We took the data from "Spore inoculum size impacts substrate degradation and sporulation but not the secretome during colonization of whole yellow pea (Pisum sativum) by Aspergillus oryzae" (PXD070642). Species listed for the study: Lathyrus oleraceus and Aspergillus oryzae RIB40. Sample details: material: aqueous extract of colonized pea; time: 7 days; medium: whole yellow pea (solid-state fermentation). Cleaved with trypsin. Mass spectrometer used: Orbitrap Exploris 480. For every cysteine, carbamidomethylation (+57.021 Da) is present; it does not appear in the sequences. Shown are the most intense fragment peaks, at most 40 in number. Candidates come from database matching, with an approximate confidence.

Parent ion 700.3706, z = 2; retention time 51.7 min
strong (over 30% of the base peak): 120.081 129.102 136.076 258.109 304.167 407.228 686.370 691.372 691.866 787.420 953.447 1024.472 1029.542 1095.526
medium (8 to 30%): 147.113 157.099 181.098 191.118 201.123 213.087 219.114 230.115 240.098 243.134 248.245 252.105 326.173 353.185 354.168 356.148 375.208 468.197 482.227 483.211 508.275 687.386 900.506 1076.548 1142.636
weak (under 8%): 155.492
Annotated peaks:
686.370 y6
787.420 y7
691.866 parent-NH3++
129.102 y1-H2O
1029.542 y9
691.372 parent-H2O++
258.109 b2
900.506 y8
147.113 y1
1142.636 y10
201.123 y2-NH3
240.098 b2-H2O
354.168 b3-NH3
483.211 b4-NH3
243.134 int. EI
482.227 b4-H2O
230.115 a2
356.148 int. PEE
353.185 b3-H2O
Candidates:
- QEIELTPEEIAK - 0.99
Chemical formula: C61H102N14O23; Calculated mass: 1398.7242 Da; Backbone bonds with an ion: 6 of 11; Protein's organism: Aspergillus oryzae; Neutral mass: 1398.727 Da